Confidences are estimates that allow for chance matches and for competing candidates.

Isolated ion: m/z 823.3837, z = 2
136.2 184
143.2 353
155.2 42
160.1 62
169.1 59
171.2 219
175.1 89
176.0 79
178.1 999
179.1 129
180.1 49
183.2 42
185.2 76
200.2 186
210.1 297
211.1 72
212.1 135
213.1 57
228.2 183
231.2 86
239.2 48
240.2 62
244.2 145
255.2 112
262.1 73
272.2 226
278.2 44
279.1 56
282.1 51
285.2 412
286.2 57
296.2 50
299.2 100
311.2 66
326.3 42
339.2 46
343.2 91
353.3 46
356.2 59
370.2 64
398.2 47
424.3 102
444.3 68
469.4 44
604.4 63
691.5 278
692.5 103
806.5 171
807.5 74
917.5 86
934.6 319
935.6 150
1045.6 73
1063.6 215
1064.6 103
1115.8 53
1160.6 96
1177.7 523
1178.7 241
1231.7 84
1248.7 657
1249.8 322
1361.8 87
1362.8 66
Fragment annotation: {"y1+": 175.1, "y2+": 272.2, "y3+": 343.2, "y4+": 444.3, "y5+": 604.4, "y6+": 691.5, "y7+": 806.5, "y8+": 934.6, "y9+": 1063.6, "y10+": 1177.7, "y11+": 1248.7, "y12+": 1361.8, "b2+": 171.2, "b3+": 285.2, "b5+": 469.4, "y2-NH3+": 255.2, "y3-NH3+": 326.3, "y8-NH3+": 917.5, "y9-H2O+": 1045.6, "y10-NH3+": 1160.6, "y11-NH3+": 1231.7, "a2+": 143.2, "y6+ iso1": 692.5, "y7+ iso1": 807.5, "y8+ iso1": 935.6, "y9+ iso1": 1064.6, "y10+ iso1": 1178.7, "y11+ iso1": 1249.8, "y12+ iso1": 1362.8}
Sequence: GINLANEQDSC(+57.02)TAPR
P(correct): 0.99
Modifications: carbamidomethylation on C11
Chemical formula: C65H108N22O26S
Theoretical neutral mass: 1644.7526 Da
Error: +0.2 ppm
Share of listed intensity explained: 58%
Bonds covered: 13 of 14
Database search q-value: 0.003
Neutral mass: 1644.753 Da
Specificity: one end was not made by the enzyme

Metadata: Peptides were produced with trypsin as the protease. The technique used to fragment the peptides was HCD. Low-resolution MS/MS; allow 0.5 m/z on fragment masses.